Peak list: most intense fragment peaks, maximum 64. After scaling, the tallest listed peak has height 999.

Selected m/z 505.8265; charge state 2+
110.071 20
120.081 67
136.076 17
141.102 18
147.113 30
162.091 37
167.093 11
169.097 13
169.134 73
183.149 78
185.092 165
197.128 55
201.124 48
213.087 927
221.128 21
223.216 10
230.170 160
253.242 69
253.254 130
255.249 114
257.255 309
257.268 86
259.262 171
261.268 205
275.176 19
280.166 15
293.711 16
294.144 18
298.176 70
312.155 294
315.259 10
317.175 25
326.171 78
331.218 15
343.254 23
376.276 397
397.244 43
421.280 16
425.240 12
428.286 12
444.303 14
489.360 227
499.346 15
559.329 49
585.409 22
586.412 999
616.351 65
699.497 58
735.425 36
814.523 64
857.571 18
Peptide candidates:
1) VPDIPIK[TMT6plex] (0.98)
Chemical formula: C45[13C]4H84N9[15N]O12
Share of listed intensity explained: 65%
Bonds covered: 5 of 6
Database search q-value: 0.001
Assigned peaks: 586.412 -> y3+, 213.087 -> internal-PD, 376.276 -> y1+, 312.155 -> b3+, 489.360 -> y2+, 185.092 -> internal-PD-CO, 230.170 -> whole tag, 326.171 -> internal-PDI, 169.134 -> a2+, 814.523 -> y5+, 699.497 -> y4+, 197.128 -> b2+, 397.244 -> a4+, 294.144 -> b3-H2O+, 425.240 -> b4+

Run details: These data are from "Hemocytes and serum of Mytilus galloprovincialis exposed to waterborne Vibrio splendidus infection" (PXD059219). Species: Mytilus galloprovincialis. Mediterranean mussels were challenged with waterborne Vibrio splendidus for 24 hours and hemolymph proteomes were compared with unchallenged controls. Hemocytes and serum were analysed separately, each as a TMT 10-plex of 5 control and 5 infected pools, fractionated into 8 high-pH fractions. Experimental condition: run type: fraction series; material: hemocytes; tmt mix: 5 control and 5 Vibrio splendidus infected pools; fraction: high pH fraction 4. Proteolytic enzyme: trypsin. MS/MS acquired on LTQ Orbitrap Elite.